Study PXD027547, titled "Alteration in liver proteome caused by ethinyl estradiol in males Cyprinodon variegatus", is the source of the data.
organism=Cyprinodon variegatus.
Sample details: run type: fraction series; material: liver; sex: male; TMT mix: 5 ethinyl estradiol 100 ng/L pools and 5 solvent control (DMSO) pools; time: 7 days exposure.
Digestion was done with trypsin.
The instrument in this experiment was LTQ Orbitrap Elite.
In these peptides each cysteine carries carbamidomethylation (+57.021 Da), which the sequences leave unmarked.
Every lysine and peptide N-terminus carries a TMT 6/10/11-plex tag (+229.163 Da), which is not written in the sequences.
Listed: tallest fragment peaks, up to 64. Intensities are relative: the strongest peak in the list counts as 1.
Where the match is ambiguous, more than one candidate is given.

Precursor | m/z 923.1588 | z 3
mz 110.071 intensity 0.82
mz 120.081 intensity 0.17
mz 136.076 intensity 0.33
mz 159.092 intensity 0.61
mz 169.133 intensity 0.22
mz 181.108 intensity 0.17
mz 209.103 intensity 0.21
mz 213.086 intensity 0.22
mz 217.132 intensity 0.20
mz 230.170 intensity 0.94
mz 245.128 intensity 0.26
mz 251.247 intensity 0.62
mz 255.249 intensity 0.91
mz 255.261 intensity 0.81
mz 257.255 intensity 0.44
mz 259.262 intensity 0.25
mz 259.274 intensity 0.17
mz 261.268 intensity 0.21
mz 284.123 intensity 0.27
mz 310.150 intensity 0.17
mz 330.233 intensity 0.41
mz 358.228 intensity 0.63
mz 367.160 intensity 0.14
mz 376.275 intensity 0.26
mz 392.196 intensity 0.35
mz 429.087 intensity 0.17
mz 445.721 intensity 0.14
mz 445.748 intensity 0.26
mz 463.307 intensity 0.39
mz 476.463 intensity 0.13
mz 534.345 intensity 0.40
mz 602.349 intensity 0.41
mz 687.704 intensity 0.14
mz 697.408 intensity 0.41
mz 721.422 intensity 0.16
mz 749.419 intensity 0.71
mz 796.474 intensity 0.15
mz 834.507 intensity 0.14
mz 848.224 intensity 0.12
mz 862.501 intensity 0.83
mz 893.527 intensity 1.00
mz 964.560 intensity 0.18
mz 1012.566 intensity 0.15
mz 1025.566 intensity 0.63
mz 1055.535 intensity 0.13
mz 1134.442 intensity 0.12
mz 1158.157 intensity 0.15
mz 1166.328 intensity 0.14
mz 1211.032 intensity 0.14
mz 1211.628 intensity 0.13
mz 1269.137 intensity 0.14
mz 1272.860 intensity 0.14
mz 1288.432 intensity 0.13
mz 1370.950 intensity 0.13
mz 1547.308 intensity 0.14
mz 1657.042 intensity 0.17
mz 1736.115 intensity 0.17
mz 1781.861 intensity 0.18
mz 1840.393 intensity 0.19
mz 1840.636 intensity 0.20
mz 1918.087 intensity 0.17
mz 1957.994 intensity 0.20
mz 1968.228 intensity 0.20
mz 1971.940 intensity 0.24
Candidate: QPFFLYWAPDATHAPVYASK
Match probability: 0.99
Mods: only the fixed ones
Monoisotopic mass: 2766.4576 Da
Precursor mass error: -1.1 ppm
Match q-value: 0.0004
Precursor neutral mass: 2766.455 Da
Order taken from the database: P2-F3, W7-H13
Interpreted peaks: 376.275: y1 +K, 463.307: y2 +S, 534.345: y3 +A, 697.408: y4 +Y, 796.474: y5 +V, 893.527: y6 +P, 964.560: y7 +A, 358.228: b1 +Q, 602.349: b3 +PF, 749.419: b4 +F, 862.501: b5 +L, 1025.566: b6 +Y, 330.233: a1, 721.422: a4, 834.507: a5, 181.108: int(HA-CO), 209.103: int(HA), 213.086: int(PD), 217.132: int(PF-CO), 245.128: int(PF), 284.123: int(APD), 310.150: int(ATH), 392.196: int(PFF), 110.071: imm. H, 120.081: imm. F, 136.076: imm. Y, 159.092: imm. W, 230.170: tag ion